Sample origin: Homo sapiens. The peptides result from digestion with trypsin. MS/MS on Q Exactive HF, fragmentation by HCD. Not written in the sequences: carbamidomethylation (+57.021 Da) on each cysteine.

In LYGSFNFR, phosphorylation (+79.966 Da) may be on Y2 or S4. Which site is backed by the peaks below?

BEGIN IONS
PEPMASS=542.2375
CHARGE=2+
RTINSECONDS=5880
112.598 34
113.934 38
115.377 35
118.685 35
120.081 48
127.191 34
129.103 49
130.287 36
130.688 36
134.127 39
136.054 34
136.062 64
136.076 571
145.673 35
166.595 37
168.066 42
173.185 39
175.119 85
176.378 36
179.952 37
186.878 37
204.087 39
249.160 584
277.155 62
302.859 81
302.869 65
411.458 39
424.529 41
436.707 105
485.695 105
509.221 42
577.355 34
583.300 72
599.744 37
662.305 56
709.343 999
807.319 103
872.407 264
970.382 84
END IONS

It is S4, and not Y2, that fits b2 at 277.155 and y6 at 807.319. It sits on S4: LYGS[+79.9663]FNFR.

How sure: 98%
Identified fragments: 120.081 [imm F]; 136.076 [imm Y]; 175.119 [y1]; 249.160 [a2]; 277.155 [b2]; 436.707 [y7-H3PO4^2+]; 485.695 [y7^2+]; 583.300 [y4]; 709.343 [y6-H3PO4]; 807.319 [y6]; 872.407 [y7-H3PO4]; 970.382 [y7]